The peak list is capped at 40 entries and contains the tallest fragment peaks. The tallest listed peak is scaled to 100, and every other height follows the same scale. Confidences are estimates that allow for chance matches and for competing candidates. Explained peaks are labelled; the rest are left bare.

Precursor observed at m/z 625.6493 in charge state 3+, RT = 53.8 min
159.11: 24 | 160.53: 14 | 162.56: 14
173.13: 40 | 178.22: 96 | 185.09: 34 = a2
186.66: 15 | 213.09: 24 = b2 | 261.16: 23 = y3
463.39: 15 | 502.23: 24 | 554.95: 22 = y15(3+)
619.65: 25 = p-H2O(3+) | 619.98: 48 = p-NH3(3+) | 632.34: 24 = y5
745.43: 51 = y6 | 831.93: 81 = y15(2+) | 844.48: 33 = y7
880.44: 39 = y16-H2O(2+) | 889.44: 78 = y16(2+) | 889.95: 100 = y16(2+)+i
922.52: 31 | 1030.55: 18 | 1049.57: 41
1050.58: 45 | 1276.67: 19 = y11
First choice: PDSGLEHSAHVLEK[GG]GGK (prob. 85%)
Mods: a diglycine remnant of ubiquitin on K14; Chemical formula: C79H127N25O28; Error: -1.2 ppm; Intensity explained: 61%; Backbone bonds with an ion: 7 of 16; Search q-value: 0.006; Taxon: Homo sapiens; Neutral mass: 1873.926 Da; Peptide ends: one end was not made by the enzyme; Stretches of unproven order: S3-E6, H7-H10, E13-K14, G15-K17

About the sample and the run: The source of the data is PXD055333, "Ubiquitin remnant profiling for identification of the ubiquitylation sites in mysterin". The sample under study is from Homo sapiens. Conditions of this sample: strain: HEK293T; material: cells; genotype: mysterin RING finger mutant (H4014N) overexpression; extract: K-ε-GG ubiquitin remnant peptide enrichment. Proteolytic enzyme: trypsin. The spectra come from Orbitrap Fusion Lumos, and fragmentation was by HCD.